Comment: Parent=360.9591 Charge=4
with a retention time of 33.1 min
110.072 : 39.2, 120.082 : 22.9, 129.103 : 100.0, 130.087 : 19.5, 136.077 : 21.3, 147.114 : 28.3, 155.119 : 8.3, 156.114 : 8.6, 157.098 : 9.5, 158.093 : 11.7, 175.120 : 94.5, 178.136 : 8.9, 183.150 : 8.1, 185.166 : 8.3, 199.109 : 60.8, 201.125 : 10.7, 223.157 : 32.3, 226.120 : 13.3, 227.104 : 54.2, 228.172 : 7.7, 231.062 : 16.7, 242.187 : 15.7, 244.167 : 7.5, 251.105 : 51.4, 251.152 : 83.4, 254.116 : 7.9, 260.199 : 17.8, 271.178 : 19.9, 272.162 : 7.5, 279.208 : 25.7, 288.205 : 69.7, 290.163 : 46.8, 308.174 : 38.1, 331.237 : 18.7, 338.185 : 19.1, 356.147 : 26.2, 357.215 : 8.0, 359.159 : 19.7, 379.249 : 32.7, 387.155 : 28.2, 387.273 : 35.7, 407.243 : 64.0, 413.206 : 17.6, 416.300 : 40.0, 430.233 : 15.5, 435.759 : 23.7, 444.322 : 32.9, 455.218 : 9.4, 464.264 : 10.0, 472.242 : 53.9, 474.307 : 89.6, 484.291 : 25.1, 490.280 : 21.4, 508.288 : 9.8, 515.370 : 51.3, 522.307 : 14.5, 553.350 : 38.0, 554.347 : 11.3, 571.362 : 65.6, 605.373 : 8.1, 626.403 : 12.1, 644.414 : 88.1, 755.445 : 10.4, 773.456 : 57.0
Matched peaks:
- 158.093: y(1)-NH3
- 175.120: y(1)
- 242.187: b(2)
- 271.178: y(2)-NH3
- 288.205: y(2)
- 356.147: int PEE
- 357.215: b(3)
- 359.159: int KDD
- 416.300: y(3)
- 435.759: y(7)++
- 455.218: b(4)-NH3
- 472.242: b(4)
- 515.370: y(4)
- 626.403: y(5)-H2O
- 644.414: y(5)
- 755.445: y(6)-H2O
- 773.456: y(6)
Peptide call: LKDDVPEEVKLR
Match confidence: 99%
Mods: none | Molecular formula: C63H109N17O21 | Calculated monoisotopic mass: 1439.7984 Da | Mass error: +6.2 ppm | Matched intensity: 32% | Cleavages seen: 10 of 11 | Source protein: Mitochondrial tRNA methylthiotransferase CDK5RAP1 (CDK5RAP1, Q96SZ6) | Location: 486-497 | Species: Homo sapiens | Residues the ladder does not order: L1-K2

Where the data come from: Sample species: Homo sapiens. The proteins underwent trypsin digestion. Fragmented by HCD.